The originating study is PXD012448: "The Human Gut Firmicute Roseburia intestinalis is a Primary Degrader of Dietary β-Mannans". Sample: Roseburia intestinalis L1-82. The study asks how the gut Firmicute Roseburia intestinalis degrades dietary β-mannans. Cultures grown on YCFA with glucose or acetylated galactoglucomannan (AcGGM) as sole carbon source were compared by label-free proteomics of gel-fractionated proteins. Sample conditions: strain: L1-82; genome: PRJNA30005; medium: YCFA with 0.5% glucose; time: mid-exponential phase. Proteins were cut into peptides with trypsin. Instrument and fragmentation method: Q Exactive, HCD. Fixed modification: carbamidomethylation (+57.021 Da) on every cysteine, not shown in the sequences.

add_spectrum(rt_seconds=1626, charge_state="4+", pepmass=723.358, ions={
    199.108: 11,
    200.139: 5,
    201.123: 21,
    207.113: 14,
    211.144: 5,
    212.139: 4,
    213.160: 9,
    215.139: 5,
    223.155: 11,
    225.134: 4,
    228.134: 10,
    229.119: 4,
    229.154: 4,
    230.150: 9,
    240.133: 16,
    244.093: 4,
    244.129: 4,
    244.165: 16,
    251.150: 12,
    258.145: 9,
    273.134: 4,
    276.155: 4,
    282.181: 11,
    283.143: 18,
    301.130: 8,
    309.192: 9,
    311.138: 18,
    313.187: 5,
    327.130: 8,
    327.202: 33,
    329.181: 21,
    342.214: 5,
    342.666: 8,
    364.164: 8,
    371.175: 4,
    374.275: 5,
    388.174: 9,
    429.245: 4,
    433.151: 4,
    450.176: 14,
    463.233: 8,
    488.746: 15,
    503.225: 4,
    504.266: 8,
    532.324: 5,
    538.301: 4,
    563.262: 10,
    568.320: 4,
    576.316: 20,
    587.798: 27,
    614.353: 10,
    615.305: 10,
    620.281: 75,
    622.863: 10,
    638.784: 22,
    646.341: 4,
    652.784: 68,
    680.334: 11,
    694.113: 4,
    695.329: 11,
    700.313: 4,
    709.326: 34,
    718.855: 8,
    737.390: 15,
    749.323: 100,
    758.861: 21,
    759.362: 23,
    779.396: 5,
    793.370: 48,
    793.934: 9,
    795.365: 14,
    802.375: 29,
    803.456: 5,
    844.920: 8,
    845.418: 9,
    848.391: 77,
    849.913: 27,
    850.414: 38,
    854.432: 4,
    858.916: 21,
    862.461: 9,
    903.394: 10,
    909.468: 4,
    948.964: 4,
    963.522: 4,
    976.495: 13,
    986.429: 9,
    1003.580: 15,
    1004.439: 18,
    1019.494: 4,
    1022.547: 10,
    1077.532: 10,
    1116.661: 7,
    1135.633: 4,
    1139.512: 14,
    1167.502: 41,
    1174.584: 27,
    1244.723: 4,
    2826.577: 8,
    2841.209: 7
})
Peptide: RACLNCGATYHIVSIPTKVEGICDR 99%
PTMs: only the fixed ones
Formula: C121H200N38O38S3
Intensity explained: 68%
Cleavages seen: 17 of 24
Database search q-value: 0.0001
From protein: Adenylate kinase (adk, C7GCY3)
Organism: Roseburia intestinalis
Order taken from the database: R1-C3, L4-N5, C6-A8, C23-R25
Fragment assignments:
ion	m/z
y3	450.176
y4	563.262
y5	620.281
y6	749.323
y7	848.391
y8	976.495
y8 2+	488.746
y9	1077.532
y10	1174.584
y10 2+	587.798
y13 2+	737.390
y14 2+	793.934
y15 2+	862.461
b3	388.174
b5	615.305
b8	903.394
b9	1004.439
b10	1167.502
b11 2+	652.784
b12 2+	709.326
b13 2+	758.861
b14 2+	802.375
b15 2+	858.916
y3-NH3	433.151
b9-H2O	986.429
b14-H2O 2+	793.370
b15-H2O 2+	849.913
b17-H2O 2+	948.964
a10	1139.512
parent-H2O 4+	718.855
PT internal	199.108
LN-CO internal	200.139
IP internal	211.144
TK-H2O internal	212.139
IV internal	213.160
HI-CO internal	223.155
LN internal	228.134
VE internal	229.119
TK internal	230.150
HI internal	251.150
YH-CO internal	273.134
YH internal	301.130
PTK-H2O internal	309.192
PTK internal	327.202
b13 2+ iso1	759.362
b15-H2O 2+ iso1	850.414
Likely also present: TVQISLNSIDKVK, 2+, precursor 722.92. Ions: b2 201.123, b3 329.181, y3 374.275, y7 803.456, y9 1003.580, y10 1116.661, y11 1244.723